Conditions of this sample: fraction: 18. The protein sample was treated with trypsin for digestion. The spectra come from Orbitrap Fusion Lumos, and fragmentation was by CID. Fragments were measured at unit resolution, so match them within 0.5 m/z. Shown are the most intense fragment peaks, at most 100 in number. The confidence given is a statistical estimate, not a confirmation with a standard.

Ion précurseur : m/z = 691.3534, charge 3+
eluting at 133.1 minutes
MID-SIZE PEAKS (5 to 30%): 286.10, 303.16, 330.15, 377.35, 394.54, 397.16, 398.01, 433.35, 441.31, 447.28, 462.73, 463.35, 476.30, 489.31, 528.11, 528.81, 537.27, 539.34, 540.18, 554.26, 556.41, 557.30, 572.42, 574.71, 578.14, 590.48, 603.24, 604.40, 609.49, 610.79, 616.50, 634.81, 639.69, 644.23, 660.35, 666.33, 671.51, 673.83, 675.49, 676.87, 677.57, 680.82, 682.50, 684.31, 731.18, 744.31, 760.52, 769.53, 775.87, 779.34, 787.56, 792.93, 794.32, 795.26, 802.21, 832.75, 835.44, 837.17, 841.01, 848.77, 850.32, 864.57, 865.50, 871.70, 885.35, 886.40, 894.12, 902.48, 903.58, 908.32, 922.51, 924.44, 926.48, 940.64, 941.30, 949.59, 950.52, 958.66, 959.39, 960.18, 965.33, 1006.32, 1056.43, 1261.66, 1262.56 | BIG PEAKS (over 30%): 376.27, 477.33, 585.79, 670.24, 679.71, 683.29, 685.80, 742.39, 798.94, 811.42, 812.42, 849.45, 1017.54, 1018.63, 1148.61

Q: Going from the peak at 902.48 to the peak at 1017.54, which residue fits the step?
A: Gap of 115.06 observed, consistent with residue mass 115.03 for aspartate (D).

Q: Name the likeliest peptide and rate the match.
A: [+229.1629]-ILTMVDDMLQENHQR
Posterior probability: 0.99

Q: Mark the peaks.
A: 303.16 = y2; 554.26 = y4; 683.29 = y5; 811.42 = y6; 924.44 = y7; 462.73 = y7 2+; 585.79 = y9 2+; 865.50 = y14 2+; 557.30 = b3; 787.56 = b5; 902.48 = b6; 1017.54 = b7; 1148.61 = b8; 574.71 = b8 2+; 1261.66 = b9; 885.35 = b13 2+; 949.59 = b14 2+; 286.10 = y2-NH3; 537.27 = y4-NH3; 794.32 = y6-NH3; 539.34 = b3-H2O; 769.53 = b5-H2O; 940.64 = b14-H2O 2+; 684.31 = y5 isotope; 795.26 = y6-NH3 isotope; 812.42 = y6 isotope; 903.58 = b6 isotope; 1018.63 = b7 isotope; 1262.56 = b9 isotope

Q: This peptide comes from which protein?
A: V-type proton ATPase subunit H (ATP6V1H, Q9UI12), residues 93 to 107.

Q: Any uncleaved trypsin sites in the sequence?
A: The peptide contains none.

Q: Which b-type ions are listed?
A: b3, b5, b6, b7, b8, b9, b13 and b14.